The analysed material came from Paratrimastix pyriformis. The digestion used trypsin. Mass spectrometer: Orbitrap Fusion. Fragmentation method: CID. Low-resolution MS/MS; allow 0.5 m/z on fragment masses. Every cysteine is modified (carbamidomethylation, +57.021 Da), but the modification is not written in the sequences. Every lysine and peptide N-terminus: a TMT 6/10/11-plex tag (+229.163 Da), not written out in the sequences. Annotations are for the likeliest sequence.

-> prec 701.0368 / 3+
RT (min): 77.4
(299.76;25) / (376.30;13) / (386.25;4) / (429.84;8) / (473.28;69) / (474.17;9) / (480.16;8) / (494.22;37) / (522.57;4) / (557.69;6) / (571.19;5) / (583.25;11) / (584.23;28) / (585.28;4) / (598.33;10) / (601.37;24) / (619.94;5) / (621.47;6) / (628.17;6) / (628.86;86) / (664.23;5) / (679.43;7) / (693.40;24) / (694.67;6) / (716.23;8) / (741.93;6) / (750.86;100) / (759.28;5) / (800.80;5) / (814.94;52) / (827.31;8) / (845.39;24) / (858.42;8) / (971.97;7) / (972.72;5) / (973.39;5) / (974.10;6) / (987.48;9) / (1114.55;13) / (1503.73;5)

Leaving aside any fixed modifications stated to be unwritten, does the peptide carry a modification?
No reportable modification.

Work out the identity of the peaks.
ion	m/z
y1	376.30
y2	473.28
y3	601.37
y4	716.23
y5	845.39
y8	1114.55
y8^2	557.69
y11	1503.73
b1	386.25
b3	598.33
b3^2	299.76
b5^2	429.84
b6	987.48
b6^2	494.22
b8^2	571.19
b9^2	628.86
b11^2	750.86
b12^2	814.94
y3-H2O	583.25
y3-NH3	584.23
y5-H2O	827.31
y12-H2O^2	800.80
b9-H2O^2	619.94
b11-H2O^2	741.93
b4-H2O or b10^2	693.40
b5 or y13^2	858.42
y2 M+1	474.17
y3-NH3 M+1	585.28

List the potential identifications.
1) RPDIFEGPDEDQPK - 0.99

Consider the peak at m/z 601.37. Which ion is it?
m/z 601.37 corresponds to y3, i.e. the last 3 residues (QPK), charge 1+.

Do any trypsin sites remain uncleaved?
Zero missed sites.

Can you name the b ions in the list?
b1, b3, b5, b6, b8, b9, b11 and b12.